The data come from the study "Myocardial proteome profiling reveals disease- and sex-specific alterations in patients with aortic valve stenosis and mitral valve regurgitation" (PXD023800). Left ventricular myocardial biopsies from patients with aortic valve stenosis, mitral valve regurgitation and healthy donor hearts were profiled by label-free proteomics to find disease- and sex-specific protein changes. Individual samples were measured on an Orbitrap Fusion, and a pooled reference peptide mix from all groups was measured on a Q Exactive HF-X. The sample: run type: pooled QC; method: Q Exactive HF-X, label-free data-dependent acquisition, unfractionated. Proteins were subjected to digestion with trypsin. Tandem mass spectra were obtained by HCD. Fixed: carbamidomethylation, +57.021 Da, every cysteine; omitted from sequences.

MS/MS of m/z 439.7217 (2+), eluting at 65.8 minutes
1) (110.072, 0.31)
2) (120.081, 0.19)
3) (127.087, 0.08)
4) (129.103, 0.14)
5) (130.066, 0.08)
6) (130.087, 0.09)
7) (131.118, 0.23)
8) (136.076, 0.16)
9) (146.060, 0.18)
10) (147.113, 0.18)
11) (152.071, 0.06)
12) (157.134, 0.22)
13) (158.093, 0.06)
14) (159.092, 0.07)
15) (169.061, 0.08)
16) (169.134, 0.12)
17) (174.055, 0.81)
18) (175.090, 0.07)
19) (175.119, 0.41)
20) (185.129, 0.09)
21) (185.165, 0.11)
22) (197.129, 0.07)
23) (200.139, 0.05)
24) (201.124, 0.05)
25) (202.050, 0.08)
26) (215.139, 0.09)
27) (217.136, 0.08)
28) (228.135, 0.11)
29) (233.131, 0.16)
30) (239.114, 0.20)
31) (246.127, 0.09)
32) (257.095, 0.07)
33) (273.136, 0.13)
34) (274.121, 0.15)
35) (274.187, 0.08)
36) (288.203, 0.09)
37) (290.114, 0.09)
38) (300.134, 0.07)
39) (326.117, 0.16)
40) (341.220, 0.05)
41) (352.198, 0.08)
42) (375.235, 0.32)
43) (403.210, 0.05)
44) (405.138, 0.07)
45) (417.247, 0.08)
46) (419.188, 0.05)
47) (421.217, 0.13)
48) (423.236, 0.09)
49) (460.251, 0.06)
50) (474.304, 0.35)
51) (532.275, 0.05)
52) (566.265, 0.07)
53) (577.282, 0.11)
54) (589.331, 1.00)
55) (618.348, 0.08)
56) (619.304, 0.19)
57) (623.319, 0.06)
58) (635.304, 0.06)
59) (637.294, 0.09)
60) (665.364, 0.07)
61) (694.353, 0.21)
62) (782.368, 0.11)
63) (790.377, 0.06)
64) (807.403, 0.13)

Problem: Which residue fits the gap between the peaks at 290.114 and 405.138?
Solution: The gap is 115.024, which matches aspartate (D), residue mass 115.027.

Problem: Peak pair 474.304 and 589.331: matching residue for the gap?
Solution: The match is aspartate (D): gap 115.027, residue mass 115.027.

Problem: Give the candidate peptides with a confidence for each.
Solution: AW(diox)DVTVR, probability 0.90

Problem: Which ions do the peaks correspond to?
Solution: 158.093 = y1-NH3+, 159.092 = W immonium, 175.119 = y1+, 274.187 = y2+, 290.114 = b2+, 375.235 = y3+, 405.138 = b3+, 474.304 = y4+, 589.331 = y5+, 790.377 = y6-NH3+, 807.403 = y6+

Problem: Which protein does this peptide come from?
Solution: Glycogen phosphorylase, muscle form (PYGM, P11217), residues 365 to 371.

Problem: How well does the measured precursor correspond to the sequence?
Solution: The expected m/z is 439.7220, making the error -0.6 ppm.

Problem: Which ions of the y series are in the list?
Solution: y1, y2, y3, y4, y5 and y6.

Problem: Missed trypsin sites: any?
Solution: The peptide contains none.